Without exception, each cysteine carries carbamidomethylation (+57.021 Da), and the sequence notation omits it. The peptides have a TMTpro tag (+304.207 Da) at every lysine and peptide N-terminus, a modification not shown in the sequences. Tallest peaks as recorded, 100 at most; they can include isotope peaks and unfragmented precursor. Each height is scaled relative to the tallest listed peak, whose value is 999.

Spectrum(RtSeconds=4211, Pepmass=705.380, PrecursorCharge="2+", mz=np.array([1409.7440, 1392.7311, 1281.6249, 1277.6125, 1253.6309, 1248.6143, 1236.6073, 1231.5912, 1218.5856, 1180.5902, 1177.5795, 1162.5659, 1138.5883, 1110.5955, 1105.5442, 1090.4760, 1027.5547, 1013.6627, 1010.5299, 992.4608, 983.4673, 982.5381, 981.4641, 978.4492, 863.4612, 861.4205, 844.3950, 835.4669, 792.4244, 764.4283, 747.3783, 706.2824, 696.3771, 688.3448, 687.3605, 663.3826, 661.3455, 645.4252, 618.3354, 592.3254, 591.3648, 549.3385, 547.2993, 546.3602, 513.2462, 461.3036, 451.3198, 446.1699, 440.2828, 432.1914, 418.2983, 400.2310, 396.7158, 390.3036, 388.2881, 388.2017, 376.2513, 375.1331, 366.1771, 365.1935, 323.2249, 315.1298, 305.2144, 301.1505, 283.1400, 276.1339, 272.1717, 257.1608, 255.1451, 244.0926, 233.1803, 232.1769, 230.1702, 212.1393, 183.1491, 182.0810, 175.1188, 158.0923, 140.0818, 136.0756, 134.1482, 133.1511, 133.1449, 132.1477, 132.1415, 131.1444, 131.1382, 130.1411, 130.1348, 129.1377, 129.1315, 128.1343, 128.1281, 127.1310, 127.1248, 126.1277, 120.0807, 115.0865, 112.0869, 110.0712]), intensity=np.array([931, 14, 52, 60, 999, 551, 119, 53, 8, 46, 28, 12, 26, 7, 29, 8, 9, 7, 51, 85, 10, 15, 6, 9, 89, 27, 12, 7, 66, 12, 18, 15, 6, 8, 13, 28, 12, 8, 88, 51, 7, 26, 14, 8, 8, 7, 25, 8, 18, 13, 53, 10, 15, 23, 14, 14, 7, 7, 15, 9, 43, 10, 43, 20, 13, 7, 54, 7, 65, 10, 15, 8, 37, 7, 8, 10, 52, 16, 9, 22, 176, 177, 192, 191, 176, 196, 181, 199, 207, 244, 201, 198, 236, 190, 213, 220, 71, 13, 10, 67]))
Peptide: LMNEAFQPR (99%)
Formula: C56[13C]7H101N15[15N]2O17S | Theoretical neutral mass: 1408.7458 Da | Intensity explained: 66% | Backbone bonds with an ion: 8 of 8 | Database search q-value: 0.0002
Annotation: 112.0869 imm R-NH3 | 120.0807 imm F | 126.1277 tag reporter | 127.1248 tag reporter | 127.1310 tag reporter | 128.1281 tag reporter | 128.1343 tag reporter | 129.1315 tag reporter | 129.1377 tag reporter | 130.1348 tag reporter | 130.1411 tag reporter | 131.1382 tag reporter | 131.1444 tag reporter | 132.1415 tag reporter | 132.1477 tag reporter | 133.1449 tag reporter | 133.1511 tag reporter | 134.1482 tag reporter | 158.0923 y1-NH3 | 175.1188 y1 | 255.1451 y2-NH3 | 272.1717 y2 | 305.2144 whole tag | 315.1298 int NEA | 375.1331 int MNE | 390.3036 a1 | 400.2310 y3 | 418.2983 b1 | 446.1699 int MNEA | 547.2993 y4 | 549.3385 b2 | 618.3354 y5 | 663.3826 b3 | 696.3771 prec-H2O++ | 747.3783 y6 | 764.4283 a4 | 792.4244 b4 | 835.4669 a5 | 844.3950 y7-NH3 | 861.4205 y7 | 863.4612 b5 | 982.5381 a6 | 992.4608 y8 | 1010.5299 b6 | 1110.5955 a7 | 1138.5883 b7 | 1409.7440 prec

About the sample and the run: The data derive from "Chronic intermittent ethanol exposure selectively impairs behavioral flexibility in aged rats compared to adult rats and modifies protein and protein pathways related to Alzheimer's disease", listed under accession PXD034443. Taxonomy: Rattus norvegicus. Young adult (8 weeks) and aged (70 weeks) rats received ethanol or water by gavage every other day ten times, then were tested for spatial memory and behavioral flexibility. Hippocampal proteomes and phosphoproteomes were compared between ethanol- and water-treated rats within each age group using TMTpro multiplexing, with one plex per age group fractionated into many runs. Sample details: material: hippocampus; time: young adult (8 weeks old at start); tmt mix: ethanol gavage and water gavage rats; fraction: 7. The sample was digested using trypsin. For these measurements the instrument was Q Exactive HF.